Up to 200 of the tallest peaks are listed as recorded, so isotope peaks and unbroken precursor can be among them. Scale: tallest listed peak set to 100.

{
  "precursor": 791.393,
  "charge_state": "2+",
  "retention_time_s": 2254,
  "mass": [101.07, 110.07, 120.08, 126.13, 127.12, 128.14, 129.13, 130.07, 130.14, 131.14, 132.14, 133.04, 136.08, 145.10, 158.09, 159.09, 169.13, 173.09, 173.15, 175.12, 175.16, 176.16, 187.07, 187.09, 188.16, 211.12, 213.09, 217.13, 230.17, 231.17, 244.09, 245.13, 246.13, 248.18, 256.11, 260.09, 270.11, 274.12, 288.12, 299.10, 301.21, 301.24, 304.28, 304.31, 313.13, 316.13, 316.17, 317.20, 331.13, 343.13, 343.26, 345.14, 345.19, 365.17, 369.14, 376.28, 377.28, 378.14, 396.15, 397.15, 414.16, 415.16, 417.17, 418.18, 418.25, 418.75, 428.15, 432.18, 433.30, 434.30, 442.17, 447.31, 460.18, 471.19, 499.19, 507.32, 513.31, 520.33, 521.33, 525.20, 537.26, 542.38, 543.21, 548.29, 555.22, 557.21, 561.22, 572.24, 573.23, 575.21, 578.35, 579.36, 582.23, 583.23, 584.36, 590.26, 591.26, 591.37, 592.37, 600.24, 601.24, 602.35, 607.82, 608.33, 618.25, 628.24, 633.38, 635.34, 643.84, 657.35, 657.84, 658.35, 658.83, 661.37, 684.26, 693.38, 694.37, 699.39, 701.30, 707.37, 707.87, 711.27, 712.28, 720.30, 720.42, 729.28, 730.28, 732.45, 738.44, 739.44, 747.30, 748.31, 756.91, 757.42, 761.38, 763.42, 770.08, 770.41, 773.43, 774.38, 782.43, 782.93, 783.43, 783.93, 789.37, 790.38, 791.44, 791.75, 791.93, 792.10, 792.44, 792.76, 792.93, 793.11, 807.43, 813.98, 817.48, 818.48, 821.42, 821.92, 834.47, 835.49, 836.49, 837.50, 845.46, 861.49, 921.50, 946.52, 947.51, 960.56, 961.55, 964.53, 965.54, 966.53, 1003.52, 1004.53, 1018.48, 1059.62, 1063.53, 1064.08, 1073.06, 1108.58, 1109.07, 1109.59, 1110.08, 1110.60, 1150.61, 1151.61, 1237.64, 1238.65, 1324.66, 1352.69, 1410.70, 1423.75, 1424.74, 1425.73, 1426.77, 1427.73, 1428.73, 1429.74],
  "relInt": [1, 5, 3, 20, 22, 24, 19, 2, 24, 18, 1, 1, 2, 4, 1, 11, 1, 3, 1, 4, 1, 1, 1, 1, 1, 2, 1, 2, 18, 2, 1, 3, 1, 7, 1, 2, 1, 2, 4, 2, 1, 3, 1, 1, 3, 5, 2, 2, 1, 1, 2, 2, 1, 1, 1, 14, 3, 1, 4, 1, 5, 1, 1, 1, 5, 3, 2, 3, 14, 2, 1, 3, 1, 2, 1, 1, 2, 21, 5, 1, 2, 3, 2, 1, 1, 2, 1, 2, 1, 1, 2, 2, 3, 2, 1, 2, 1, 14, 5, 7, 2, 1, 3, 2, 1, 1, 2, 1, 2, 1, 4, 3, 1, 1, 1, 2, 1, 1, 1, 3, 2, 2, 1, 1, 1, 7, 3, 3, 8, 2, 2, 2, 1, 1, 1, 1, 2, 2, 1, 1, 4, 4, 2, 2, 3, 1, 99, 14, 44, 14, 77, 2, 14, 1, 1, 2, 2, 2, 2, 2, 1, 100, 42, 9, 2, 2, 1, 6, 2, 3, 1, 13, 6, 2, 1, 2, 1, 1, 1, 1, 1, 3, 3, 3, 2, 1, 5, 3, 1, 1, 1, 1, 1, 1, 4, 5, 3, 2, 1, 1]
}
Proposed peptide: TADGSWEPFASGK[+229.1629] (confidence 0.99)
Chemical formula: C68[13C]4H105N16[15N]O23
Share of listed intensity explained: 51%
Bonds covered: 11 of 12
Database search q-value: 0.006
Species: Rattus norvegicus
Precursor neutral mass: 1580.771 Da
What each peak is: 120.08: imm F; 126.13: tag reporter; 127.12: tag reporter; 128.14: tag reporter; 129.13: tag reporter; 130.14: tag reporter; 131.14: tag reporter; 132.14: tag reporter 13C; 145.10: a2; 159.09: imm W; 173.09: b2; 187.07: internal AD; 217.13: internal PF-CO; 230.17: whole tag; 231.17: whole tag 13C; 244.09: internal ADG; 245.13: internal PF; 246.13: internal SW-CO; 256.11: internal SW-H2O; 260.09: internal DGS; 270.11: b3-H2O; 274.12: internal SW; 288.12: b3; 316.13: internal WE; 316.17: internal PFA; 345.14: b4; 376.28: y1; 377.28: y1 13C; 414.16: b5-H2O; 415.16: b5-H2O 13C; 418.25: y6++; 418.75: y6++ 13C; 432.18: b5; 433.30: y2; 434.30: y2 13C; 460.18: internal GSWE; 520.33: y3; 521.33: y3 13C; 590.26: a6; 591.26: a6 13C; 591.37: y4; 592.37: y4 13C; 600.24: b6-H2O; 601.24: b6-H2O 13C; 618.25: b6; 720.42: y5-H2O; 729.28: b7-H2O; 738.44: y5; 739.44: y5 13C; 747.30: b7; 748.31: b7 13C; 817.48: y6-H2O; 818.48: y6-H2O 13C; 835.49: y6; 836.49: y6 13C; 837.50: y6 13C2; 946.52: y7-H2O; 964.53: y7; 965.54: y7 13C; 966.53: y7 13C2; 1150.61: y8; 1151.61: y8 13C; 1237.64: y9

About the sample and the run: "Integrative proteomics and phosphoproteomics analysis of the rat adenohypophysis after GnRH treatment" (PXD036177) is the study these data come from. The analysed material came from Rattus norvegicus. The enzyme used for digestion was trypsin. Spectra were acquired by HCD fragmentation; the instrument was Q Exactive HF.